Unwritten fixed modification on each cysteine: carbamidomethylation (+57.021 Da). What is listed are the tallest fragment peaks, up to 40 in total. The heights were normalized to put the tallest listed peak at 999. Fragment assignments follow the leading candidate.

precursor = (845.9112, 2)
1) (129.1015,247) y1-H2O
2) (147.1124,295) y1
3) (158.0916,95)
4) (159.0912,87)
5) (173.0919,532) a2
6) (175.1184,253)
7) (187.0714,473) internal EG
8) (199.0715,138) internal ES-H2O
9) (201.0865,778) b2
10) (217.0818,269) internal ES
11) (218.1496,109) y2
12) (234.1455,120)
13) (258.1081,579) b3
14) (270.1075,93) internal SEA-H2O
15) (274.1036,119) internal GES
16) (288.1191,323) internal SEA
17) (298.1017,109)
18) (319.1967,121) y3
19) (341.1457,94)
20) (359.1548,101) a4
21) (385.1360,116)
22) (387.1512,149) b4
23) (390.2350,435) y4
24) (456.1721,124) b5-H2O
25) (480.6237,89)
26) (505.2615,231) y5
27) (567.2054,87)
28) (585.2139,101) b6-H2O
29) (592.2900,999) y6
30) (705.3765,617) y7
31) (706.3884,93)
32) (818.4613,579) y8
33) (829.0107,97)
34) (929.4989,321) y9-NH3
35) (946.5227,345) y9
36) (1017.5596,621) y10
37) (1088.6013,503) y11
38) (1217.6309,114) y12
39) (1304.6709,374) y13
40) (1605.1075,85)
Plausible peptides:
#1 AEGESEAAQLISDATAK, probability 99%
Theoretical neutral mass: 1689.8057 Da; Precursor error: +1.3 ppm; Intensity explained: 88%; Bond coverage: 15 of 16

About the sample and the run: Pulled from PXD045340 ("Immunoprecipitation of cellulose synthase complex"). This sample is of Arabidopsis thaliana origin. Recorded for this sample: material: seedlings; genotype: expressing LTi6b-GFP; treatment: control bait LTi6b-GFP; time: 10 days old; extract: GFP-Trap immunoprecipitation, on-bead trypsin digest. The enzyme used for digestion was trypsin. Instrument: Q Exactive (fragmentation by HCD).